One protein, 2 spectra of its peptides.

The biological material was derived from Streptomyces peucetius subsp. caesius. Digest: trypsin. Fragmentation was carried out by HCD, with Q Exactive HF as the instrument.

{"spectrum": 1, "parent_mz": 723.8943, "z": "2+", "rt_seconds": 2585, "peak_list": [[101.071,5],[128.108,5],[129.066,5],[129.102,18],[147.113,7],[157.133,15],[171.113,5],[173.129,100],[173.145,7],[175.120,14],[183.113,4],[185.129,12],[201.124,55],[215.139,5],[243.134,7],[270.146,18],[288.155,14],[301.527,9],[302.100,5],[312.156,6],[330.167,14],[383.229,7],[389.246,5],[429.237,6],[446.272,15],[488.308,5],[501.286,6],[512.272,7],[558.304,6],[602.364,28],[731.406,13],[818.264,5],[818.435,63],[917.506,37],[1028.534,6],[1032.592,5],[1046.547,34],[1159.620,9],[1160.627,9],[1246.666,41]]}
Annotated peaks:
y1: 175.120
y3: 389.246
y4: 446.272
y6: 602.364
y7: 731.406
y8: 818.435
y9: 917.506
y10: 1046.547
y11: 1159.620
y12: 1246.666
b2: 201.124
b3: 288.155
y10-H2O: 1028.534
b2-H2O: 183.113
b3-H2O: 270.146
b4-H2O: 383.229
b5-H2O: 512.272
a2: 173.129
int(TI): 215.139
int(LE): 243.134
int(SLE-H2O): 312.156
int(SLE): 330.167
int(VSLE): 429.237
y11 iso1: 1160.627
Ranking:
1) TVSLEVSEGVGTIR (confidence 99%)

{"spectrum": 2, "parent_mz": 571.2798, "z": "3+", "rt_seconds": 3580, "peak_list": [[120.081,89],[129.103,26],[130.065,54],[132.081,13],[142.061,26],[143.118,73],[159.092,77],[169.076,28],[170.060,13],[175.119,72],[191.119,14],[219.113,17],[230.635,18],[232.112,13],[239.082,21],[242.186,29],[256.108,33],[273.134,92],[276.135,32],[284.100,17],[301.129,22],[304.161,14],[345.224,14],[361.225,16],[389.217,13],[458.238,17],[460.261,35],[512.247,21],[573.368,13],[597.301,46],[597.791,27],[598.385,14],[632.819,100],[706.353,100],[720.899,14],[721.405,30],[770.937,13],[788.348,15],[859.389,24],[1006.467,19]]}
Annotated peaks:
y1: 175.119
y2: 304.161
y3: 460.261
y3^2: 230.635
y8^2: 512.247
y10^2: 597.301
y11^2: 632.819
y12^2: 706.353
b2: 301.129
y6-NH3: 788.348
y7-NH3: 859.389
y8-NH3: 1006.467
b2-NH3: 284.100
a2: 273.134
int(FA-CO): 191.119
int(FA): 219.113
int(FAG): 276.135
int(FAGL): 389.217
Imm-F: 120.081
Imm-W: 159.092
Ranking:
1) NWFAGLFATEDRER (confidence 99%)

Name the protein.
Enoyl-CoA hydratase-related protein (OGH68_25760, A0ABY6IED3).

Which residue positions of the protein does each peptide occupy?
TVSLEVSEGVGTIR (2-15), NWFAGLFATEDRER (226-239).

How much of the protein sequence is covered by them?
28 of 255 residues, which is 11%.